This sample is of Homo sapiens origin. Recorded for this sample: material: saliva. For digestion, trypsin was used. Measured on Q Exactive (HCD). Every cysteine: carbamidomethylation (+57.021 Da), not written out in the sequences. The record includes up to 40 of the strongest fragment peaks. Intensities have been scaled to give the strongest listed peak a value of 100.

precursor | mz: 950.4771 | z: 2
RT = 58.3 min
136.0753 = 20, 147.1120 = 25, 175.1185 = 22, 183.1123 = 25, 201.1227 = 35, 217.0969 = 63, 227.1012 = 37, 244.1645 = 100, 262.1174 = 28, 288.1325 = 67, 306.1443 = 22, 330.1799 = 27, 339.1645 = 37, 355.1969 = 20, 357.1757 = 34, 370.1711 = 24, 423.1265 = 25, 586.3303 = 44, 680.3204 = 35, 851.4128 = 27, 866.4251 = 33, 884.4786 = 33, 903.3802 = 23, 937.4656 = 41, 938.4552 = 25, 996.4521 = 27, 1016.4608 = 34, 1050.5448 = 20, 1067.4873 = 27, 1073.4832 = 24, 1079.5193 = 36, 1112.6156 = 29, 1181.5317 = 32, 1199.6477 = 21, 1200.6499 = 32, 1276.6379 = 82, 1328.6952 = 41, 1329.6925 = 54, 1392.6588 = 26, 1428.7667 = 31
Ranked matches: none found
Neutral mass: 1898.940 Da